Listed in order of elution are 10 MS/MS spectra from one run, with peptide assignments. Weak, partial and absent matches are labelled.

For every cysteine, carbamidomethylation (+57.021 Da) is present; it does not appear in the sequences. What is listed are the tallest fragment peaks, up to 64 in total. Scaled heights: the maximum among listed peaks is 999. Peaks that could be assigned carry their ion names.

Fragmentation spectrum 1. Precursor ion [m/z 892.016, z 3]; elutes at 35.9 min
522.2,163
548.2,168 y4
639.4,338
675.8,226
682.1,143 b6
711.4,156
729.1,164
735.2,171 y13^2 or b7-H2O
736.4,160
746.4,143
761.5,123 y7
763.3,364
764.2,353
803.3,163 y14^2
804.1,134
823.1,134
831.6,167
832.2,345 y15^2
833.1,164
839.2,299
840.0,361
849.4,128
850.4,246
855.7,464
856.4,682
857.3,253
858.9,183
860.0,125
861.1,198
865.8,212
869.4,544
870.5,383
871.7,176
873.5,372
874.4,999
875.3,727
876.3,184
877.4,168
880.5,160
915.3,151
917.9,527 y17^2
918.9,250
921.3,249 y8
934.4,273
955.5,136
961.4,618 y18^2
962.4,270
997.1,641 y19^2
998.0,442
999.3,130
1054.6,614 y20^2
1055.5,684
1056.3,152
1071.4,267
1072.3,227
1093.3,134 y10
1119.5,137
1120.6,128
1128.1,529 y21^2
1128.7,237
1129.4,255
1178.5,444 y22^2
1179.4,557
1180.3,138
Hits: {"TGCTFDASGN[+0.9840]GHCNTGDCGGVLQCK": "leaning", "TGCTFDASGNGHCN[+0.9840]TGDCGGVLQCK": "doubtful"}

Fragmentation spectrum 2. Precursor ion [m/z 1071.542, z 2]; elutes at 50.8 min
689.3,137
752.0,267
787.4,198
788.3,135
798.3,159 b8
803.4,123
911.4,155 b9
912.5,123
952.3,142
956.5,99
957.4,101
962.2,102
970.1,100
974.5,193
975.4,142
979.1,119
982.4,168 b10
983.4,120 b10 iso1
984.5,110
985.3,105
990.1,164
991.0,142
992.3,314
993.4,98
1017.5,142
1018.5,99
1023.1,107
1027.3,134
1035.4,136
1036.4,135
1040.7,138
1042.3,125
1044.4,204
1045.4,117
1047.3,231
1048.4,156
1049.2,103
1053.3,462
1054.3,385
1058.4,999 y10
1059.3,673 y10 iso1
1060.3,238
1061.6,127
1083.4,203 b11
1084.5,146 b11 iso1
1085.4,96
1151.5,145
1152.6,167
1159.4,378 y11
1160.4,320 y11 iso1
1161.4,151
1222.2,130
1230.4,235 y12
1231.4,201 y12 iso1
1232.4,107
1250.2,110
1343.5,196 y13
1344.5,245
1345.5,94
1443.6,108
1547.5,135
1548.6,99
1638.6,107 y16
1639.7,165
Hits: {"LAGCTPVVLATPPGQDGSICK at M+1": "leaning"}

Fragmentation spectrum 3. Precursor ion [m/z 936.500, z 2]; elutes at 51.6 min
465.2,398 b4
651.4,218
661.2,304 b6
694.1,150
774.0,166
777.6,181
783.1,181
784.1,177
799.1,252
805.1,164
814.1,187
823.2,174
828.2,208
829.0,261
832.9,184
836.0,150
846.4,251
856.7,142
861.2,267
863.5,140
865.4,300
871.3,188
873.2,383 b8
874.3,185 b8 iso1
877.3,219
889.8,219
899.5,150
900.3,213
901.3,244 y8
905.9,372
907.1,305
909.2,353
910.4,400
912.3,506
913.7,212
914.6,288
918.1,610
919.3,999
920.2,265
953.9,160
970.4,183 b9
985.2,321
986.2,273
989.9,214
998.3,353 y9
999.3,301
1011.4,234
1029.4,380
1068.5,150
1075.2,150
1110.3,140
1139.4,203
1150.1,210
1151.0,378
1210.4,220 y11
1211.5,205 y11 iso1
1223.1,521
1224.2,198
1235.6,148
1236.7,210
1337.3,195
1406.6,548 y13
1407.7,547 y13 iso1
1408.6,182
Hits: {"HVEVPVPDPQADEVLVK at M+1": "doubtful"}

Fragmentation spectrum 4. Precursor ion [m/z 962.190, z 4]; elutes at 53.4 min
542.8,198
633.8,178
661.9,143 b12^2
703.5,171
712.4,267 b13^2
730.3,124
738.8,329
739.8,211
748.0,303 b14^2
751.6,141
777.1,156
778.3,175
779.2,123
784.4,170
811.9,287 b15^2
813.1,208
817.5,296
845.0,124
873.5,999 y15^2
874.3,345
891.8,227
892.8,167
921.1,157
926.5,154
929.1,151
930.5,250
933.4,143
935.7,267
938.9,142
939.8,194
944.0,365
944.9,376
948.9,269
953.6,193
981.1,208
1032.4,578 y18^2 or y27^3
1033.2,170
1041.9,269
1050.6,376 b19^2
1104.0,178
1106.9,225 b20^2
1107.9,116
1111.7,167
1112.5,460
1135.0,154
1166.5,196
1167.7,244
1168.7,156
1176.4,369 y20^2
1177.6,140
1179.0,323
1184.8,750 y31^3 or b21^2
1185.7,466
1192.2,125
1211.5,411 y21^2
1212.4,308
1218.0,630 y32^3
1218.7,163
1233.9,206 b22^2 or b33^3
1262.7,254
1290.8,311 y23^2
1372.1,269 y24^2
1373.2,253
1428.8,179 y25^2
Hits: {"GHVDLNDHTLYGTAQCTTDLRPEDCAQCLDAAVK at M+1": "confident"}
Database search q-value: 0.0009

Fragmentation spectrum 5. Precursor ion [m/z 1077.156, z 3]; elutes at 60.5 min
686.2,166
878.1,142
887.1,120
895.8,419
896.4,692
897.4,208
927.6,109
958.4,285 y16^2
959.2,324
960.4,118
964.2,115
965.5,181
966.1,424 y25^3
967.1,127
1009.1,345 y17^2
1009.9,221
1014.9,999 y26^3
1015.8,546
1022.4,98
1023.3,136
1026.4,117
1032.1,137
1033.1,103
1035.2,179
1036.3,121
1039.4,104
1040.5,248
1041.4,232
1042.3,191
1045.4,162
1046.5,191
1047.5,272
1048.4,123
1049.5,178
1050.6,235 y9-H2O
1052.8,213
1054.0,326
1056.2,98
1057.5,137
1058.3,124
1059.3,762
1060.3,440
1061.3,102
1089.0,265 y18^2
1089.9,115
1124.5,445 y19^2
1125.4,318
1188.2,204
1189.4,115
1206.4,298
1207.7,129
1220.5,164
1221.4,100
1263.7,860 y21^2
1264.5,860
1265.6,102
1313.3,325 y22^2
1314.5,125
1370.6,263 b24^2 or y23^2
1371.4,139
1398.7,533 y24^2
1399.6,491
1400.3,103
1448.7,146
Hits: {"SVFVGNVDYACTPEEVQQHFQSCGTVNR at M+1": "leaning", "SVFVGN[+0.9840]VDYACTPEEVQQHFQSCGTVNR": "doubtful"}

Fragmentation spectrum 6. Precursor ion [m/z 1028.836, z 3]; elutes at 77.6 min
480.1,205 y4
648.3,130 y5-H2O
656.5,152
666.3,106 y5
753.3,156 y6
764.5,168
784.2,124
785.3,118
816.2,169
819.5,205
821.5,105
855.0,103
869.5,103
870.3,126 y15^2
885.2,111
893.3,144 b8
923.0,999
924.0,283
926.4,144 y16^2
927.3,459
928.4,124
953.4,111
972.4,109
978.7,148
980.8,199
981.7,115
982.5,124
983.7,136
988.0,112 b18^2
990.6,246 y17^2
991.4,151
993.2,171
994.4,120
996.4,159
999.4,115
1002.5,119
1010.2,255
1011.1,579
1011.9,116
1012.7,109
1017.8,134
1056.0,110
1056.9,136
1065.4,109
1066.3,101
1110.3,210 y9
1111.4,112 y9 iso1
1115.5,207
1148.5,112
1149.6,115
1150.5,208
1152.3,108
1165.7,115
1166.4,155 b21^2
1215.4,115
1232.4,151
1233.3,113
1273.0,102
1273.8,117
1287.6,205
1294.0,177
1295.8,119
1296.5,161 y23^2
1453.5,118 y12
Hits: {"SNQYPN[+0.9840]TSLVQIEGVNTQEEVSWYLGK": "tentative", "SN[+0.9840]QYPNTSLVQIEGVNTQEEVSWYLGK": "doubtful", "SNQYPNTSLVQIEGVNTQEEVSWYLGK at M+1": "doubtful", "SNQ[+0.9840]YPNTSLVQIEGVNTQEEVSWYLGK": "doubtful"}

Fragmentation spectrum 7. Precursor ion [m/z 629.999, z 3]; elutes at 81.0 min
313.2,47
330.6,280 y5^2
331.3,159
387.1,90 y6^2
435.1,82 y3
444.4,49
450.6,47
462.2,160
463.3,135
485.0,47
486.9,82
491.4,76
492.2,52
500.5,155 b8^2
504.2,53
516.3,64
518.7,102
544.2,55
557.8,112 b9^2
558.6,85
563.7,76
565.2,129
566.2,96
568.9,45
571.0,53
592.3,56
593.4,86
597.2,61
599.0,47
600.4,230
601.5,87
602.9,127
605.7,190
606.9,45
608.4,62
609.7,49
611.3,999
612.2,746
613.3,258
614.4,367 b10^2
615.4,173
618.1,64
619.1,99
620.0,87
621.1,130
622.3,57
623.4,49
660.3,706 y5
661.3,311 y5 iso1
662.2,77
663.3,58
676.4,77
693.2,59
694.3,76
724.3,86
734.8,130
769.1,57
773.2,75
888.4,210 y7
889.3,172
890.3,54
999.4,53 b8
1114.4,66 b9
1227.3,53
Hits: {"FKFDFTNVDLPQFLR at M+1": "confident"}
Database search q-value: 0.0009

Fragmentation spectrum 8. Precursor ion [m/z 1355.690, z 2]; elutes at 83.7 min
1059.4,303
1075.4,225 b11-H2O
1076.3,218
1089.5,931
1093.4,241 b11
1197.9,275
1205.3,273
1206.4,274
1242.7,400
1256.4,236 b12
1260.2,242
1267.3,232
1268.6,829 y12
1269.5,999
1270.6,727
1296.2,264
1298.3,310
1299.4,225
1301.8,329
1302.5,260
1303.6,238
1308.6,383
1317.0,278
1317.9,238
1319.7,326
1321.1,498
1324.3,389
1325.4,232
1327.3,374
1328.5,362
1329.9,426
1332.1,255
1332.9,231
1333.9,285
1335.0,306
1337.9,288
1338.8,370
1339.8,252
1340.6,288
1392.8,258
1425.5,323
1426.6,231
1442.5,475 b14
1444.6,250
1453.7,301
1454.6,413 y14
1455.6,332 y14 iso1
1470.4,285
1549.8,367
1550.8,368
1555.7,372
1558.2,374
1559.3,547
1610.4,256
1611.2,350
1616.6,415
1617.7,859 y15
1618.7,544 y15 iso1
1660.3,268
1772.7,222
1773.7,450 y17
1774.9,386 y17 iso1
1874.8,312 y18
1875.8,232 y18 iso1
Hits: {"LGFGCMGLTGVYN[+0.9840]APIAEEDGIAIIK": "leaning", "LGFGCMGLTGVYNAPIAEEDGIAIIK at M+1": "doubtful"}

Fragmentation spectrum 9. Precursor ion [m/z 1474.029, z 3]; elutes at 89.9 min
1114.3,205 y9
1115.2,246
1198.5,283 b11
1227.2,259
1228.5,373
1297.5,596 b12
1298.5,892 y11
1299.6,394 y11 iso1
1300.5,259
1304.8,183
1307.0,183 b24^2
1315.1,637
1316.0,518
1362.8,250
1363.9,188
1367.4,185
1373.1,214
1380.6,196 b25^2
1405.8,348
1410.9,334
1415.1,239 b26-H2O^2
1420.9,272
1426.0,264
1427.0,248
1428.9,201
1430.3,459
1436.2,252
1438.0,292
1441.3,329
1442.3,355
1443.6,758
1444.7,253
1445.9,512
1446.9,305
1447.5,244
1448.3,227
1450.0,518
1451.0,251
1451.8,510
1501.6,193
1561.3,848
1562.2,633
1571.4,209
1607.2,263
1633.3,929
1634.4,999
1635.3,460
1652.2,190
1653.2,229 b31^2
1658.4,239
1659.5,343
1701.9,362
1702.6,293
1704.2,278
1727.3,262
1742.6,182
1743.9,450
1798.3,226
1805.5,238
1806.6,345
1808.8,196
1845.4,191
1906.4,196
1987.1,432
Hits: {"SEGSTLRPLQEVPTETGEENEETVFSADSALFEYLDGGWK at M+2": "tentative"}

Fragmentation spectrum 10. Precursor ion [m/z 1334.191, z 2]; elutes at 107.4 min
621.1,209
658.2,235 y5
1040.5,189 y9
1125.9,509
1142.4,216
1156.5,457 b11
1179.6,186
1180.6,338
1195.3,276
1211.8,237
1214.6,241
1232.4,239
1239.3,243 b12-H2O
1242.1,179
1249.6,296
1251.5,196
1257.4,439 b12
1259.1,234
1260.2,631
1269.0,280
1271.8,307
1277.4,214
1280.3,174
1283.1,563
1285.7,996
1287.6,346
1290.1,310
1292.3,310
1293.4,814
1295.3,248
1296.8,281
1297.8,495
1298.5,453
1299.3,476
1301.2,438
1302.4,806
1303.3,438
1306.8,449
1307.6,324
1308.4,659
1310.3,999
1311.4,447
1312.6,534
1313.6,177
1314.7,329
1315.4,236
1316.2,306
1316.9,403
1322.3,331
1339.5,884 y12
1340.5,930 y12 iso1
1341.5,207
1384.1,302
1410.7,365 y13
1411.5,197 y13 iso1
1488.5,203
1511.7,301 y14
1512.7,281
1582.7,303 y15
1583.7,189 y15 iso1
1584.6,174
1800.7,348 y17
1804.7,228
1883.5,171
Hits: {"DSFGAYIISMATAPSDVLAVELLQR": "leaning"}

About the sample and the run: The protein sample was treated with trypsin for digestion. The fragments were produced by CID. The fragment scans are low resolution (about ±0.5 m/z).